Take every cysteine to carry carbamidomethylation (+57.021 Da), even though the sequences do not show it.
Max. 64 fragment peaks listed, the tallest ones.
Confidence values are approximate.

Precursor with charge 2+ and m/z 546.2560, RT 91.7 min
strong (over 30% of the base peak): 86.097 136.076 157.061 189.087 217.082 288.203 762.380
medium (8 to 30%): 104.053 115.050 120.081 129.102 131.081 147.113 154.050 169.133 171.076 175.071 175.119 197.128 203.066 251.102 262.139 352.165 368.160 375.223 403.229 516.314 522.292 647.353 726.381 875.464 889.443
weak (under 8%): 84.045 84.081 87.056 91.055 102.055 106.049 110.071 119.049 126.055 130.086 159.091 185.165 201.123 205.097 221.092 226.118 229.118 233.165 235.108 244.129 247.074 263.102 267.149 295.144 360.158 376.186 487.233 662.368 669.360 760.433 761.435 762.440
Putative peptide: SDYGFFIDK
How sure: 99%
Modifications: none | Calculated monoisotopic mass: 1090.4971 Da | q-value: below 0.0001 | Protein: Sarcosine dehydrogenase, mitochondrial (sardh, A0A8C4NZ72) | Protein positions: 852-860 | Observed mass: 1090.497 Da | Order not fixed by the main ion series: S1-D2
Assigned peaks: 84.081 (Imm-K-NH3), 86.097 (Imm-L/I), 120.081 (Imm-F), 129.102 (y1-H2O), 130.086 (y1-NH3), 136.076 (Imm-Y), 147.113 (y1), 175.071 (a2), 201.123 (int ID-CO), 203.066 (b2), 205.097 (int GF), 221.092 (int YG), 229.118 (int ID), 244.129 (y2-H2O), 262.139 (y2), 267.149 (int FF-CO), 295.144 (int FF), 352.165 (int GFF), 368.160 (int YGF), 375.223 (y3), 376.186 (int FID), 522.292 (y4), 669.360 (y5), 726.381 (y6), 889.443 (y7)
Another precursor seems to contribute: SEIDMLDIR, charge 2, m/z 546.27; its peaks: 175.119 (y1), 217.082 (b2), 288.203 (y2), 403.229 (y3), 516.314 (y4), 647.353 (y5), 762.380 (y6), 875.464 (y7)

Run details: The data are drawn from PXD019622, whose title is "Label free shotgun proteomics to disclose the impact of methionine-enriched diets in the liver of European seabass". The analysed material came from Dicentrarchus labrax. Conditions of this sample: material: liver; time: 85 days of feeding. Digestion was done with trypsin. Run on Q Exactive.